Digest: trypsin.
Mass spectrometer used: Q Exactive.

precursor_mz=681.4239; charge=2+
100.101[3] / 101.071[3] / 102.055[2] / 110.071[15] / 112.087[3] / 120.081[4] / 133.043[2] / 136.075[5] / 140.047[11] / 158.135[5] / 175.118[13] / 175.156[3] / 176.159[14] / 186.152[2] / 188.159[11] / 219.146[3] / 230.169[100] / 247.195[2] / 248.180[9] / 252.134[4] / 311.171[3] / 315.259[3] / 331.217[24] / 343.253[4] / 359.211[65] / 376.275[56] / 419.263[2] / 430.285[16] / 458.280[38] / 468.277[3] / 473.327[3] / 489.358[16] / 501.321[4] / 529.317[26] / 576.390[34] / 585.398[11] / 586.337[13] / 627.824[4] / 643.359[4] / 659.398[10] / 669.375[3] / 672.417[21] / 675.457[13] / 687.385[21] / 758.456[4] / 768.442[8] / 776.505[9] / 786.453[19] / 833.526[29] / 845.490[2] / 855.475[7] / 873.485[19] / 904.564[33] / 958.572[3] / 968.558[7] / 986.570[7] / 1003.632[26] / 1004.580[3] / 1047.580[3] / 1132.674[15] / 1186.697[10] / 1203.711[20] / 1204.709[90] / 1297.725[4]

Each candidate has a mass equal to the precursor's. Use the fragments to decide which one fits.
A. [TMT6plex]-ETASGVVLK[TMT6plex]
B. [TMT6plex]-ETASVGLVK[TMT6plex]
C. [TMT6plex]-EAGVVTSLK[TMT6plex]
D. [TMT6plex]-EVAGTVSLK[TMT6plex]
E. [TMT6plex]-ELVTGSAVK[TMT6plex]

D, sequence [TMT6plex]-EVAGTVSLK[TMT6plex]. The number of matched b and y ions is 6 for A, 4 for B, 10 for C, 16 for D and 5 for E.

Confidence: confident, 99%
Interpreted peaks:
mz,ion
376.275,y1
489.358,y2
576.390,y3
675.457,y4
776.505,y5
833.526,y6
904.564,y7
1003.632,y8
359.211,b1
458.280,b2
529.317,b3
586.337,b4
687.385,b5
786.453,b6
873.485,b7
986.570,b8
669.375,b5-H2O
768.442,b6-H2O
855.475,b7-H2O
968.558,b8-H2O
331.217,a1
430.285,a2
501.321,a3
758.456,a6
845.490,a7
958.572,a8
672.417,prec-H2O++
102.055,imm E
230.169,whole tag